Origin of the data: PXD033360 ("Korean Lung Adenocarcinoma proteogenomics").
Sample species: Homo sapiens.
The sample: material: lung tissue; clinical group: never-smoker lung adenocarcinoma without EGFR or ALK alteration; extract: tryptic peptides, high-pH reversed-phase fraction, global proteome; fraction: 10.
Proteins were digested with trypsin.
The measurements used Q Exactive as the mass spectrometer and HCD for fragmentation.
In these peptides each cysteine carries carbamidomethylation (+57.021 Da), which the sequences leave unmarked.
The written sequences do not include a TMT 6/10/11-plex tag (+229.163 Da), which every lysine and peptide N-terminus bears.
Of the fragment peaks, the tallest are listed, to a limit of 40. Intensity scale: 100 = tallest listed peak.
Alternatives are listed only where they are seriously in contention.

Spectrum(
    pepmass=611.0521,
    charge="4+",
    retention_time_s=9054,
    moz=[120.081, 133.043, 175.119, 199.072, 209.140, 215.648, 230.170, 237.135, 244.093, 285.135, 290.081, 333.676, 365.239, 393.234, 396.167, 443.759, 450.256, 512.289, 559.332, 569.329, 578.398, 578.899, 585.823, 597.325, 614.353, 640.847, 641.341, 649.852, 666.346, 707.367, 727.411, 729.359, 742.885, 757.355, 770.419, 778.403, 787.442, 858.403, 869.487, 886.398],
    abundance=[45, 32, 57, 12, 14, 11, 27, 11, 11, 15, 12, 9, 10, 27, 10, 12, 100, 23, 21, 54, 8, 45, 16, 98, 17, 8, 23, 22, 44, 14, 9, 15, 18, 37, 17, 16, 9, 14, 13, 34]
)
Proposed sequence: YGFCEAADQFHVLDEVRR
P(correct): 0.99
Not ruled out: nothing close
Mods: only the fixed ones | Calculated mass: 2440.1797 Da | Matched intensity: 84% | Cleavages seen: 15 of 17 | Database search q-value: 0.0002 | Species: Homo sapiens | Measured neutral mass: 2440.179 Da
Peak identities:
450.256: b2
597.325: b3
175.119: y1
569.329: a3
120.081: imm(F)
757.355: b4
886.398: b5
133.043: imm(C(cam))
393.234: b1
230.170: cleaved tag
512.289: y8^2+
641.341: y10-NH3^2+
649.852: y10^2+
559.332: y4
742.885: y12^2+
770.419: y6-NH3
778.403: y13^2+
585.823: y9^2+
729.359: a4
285.135: internal FH
858.403: a5
707.367: y11^2+
209.140: internal HV-CO
869.487: y7-NH3
290.081: internal CE
443.759: y7^2+
237.135: internal HV
244.093: internal DQ
215.648: y3^2+
365.239: a1
787.442: y6
640.847: y10-H2O^2+